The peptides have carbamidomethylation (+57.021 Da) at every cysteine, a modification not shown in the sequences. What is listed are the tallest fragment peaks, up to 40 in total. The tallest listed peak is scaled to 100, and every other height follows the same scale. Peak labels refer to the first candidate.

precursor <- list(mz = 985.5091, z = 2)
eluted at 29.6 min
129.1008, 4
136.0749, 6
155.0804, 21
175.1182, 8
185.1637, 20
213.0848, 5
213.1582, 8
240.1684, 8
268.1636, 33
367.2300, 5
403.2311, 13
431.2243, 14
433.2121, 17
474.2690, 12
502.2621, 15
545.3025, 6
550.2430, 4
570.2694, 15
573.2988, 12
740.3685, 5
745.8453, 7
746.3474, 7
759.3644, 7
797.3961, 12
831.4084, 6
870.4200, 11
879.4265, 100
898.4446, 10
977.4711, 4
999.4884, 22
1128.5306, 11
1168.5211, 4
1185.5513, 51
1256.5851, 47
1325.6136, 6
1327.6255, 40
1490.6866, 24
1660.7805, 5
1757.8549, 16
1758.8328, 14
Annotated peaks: 175.1182 = y1, 433.2121 = y4, 570.2694 = y5, 740.3685 = y7, 797.3961 = y8, 898.4446 = y9, 999.4884 = y10, 1128.5306 = y11, 1185.5513 = y12, 1256.5851 = y13, 1327.6255 = y14, 1490.6866 = y15, 745.8453 = y15²⁺, 1660.7805 = y17, 1757.8549 = y18, 879.4265 = y18²⁺, 213.1582 = b2, 367.2300 = b4, 1168.5211 = y12-NH3, 870.4200 = y18-H2O²⁺, 185.1637 = a2, 155.0804 = internal PG, 268.1636 = internal IPG, 431.2243 = internal PGLY, 502.2621 = internal PGLYA, 573.2988 = internal PGLYAA, 136.0749 = immonium Y, 746.3474 = y15²⁺ 13C
Possible peptides:
#1 VIPGLYAAGETTGGIHGSNR (prob. 0.99)
Monoisotopic mass: 1969.0017 Da
Mass error: +1.0 ppm
Backbone bonds with an ion: 15 of 19
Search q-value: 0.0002
Neutral mass: 1969.004 Da
Order taken from the database: V1-I2, G14-I15, G17-N19

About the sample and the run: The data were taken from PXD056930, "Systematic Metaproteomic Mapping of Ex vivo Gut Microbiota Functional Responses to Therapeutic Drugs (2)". Recorded for this sample: organism: human gut metagenome; material: feces (ex vivo cultured gut microbiota). enzyme=trypsin. MS instrument: Orbitrap Exploris 480 | fragmentation: HCD.